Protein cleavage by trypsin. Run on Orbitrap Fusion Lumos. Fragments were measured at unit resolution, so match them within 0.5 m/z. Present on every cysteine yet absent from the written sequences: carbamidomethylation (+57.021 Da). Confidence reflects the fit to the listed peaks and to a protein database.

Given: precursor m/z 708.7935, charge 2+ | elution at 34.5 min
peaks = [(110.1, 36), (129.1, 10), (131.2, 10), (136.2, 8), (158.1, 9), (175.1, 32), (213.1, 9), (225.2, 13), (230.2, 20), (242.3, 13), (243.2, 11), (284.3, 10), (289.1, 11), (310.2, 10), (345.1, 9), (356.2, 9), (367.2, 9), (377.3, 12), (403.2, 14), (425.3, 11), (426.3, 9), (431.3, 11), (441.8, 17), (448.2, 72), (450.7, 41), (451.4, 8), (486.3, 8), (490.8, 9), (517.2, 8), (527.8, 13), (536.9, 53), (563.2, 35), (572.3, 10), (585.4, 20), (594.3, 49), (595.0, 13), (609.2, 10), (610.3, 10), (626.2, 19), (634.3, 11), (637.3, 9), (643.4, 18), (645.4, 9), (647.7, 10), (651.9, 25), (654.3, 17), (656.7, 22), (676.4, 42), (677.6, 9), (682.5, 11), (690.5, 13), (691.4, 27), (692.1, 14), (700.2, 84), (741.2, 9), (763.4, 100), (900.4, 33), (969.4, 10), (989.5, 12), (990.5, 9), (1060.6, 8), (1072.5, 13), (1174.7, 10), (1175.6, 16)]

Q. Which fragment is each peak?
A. 110.1: immonium H | 158.1: y1-17 | 175.1: y1 | 213.1: b2-17 | 230.2: b2 | 289.1: y2-17 | 345.1: b3 | 377.3: y3 | 448.2: y4 | 450.7: y8^2+ | 517.2: b5 | 536.9: y10^2+ | 563.2: y5 | 594.3: y11^2+ | 626.2: a6 | 637.3: b6-17 | 651.9: y12^2+ | 654.3: b6 | 676.4: y6 | 677.6: y6 isotope | 700.2: p-18^2+ | 741.2: b7 | 763.4: y7 | 900.4: y8 | 969.4: b9 | 1072.5: y10

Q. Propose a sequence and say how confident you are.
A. NDDGDHSLDAAMR
Assignment confidence: confident
Close rivals: none found

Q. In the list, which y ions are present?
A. y1, y3, y4, y5, y6, y7, y8, y10, y11 and y12.

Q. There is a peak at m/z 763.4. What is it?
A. What appears at m/z 763.4 is y7, namely the last 7 residues (SLDAAMR), charge 1+.

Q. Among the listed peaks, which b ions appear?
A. b2, b3, b5, b6, b7 and b9.